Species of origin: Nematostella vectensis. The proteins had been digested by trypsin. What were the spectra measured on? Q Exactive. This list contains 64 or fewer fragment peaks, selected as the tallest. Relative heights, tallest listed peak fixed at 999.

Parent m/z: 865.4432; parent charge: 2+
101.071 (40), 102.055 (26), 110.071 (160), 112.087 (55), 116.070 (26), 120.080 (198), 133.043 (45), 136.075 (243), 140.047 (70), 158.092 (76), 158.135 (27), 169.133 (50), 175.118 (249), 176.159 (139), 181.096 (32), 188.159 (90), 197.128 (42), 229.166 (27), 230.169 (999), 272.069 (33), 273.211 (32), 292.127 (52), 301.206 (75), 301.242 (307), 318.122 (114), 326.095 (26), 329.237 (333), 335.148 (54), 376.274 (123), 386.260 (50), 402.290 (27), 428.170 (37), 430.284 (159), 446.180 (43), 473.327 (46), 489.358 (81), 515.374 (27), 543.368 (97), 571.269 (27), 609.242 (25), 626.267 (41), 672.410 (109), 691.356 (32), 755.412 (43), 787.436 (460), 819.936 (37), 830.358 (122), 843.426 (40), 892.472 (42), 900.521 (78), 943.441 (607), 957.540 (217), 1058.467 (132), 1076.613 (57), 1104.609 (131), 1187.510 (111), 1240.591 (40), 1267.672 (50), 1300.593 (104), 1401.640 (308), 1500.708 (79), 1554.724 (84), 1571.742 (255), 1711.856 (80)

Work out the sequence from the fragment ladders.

The precursor's neutral mass is 1728.872 Da, given m/z 865.4432 and charge 2+.

In the y series, reading runs from the C-terminus and begins at water plus a proton (19.018):
y1 175.118: +156.100 = R
y2 335.148: +160.030 = C(+57.02)
y4 626.267: +291.119 = a gap consistent with Q + Y
y6 830.358: +204.091 = a gap consistent with F + G
y7 943.441: +113.083 = L/I
y8 1058.467: +115.026 = D
y9 1187.510: +129.043 = E
y10 1300.593: +113.083 = L/I
y11 1401.640: +101.047 = T
Remainder from the last y ion to MH+: 328.24 = V with the terminal +229.16

Stepping through the b ions from the N-terminus, beginning from a proton (1.007):
b1 329.237: +328.230 = V with the terminal +229.16
b2 430.284: +101.047 = T
b3 543.368: +113.084 = L/I
b4 672.410: +129.042 = E
b5 787.436: +115.026 = D
b6 900.521: +113.085 = L/I
b7 957.540: +57.019 = G
b8 1104.609: +147.069 = F
b9 1267.672: +163.063 = Y
Between the last b ion and the whole peptide (MH+ - H2O): 444.20 = unidentified residues

Joining the ladders at b 1267.672 and y 335.148: 128.07 = Q

Spectrum assigned to (tmt)-VTLEDIGFYQC(cam)R (calc. 1728.871 Da). The ladders do not distinguish L from I.

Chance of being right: 99%
Matched peaks:
- imm(Q), 101.071
- imm(E), 102.055
- imm(R-NH3), 112.087
- imm(F), 120.080
- imm(C(cam)), 133.043
- imm(Y), 136.075
- y1-NH3+, 158.092
- y1+, 175.118
- whole tag, 230.169
- YQ internal, 292.127
- a1+, 301.242
- y2-NH3+, 318.122
- b1+, 329.237
- y2+, 335.148
- a2+, 402.290
- b2+, 430.284
- y3-NH3+, 446.180
- a3+, 515.374
- b3+, 543.368
- y4-NH3+, 609.242
- y4+, 626.267
- b4+, 672.410
- b5+, 787.436
- y6+, 830.358
- b6+, 900.521
- y7+, 943.441
- b7+, 957.540
- y8+, 1058.467
- a8+, 1076.613
- b8+, 1104.609
- y9+, 1187.510
- b9+, 1267.672
- y10+, 1300.593
- y11+, 1401.640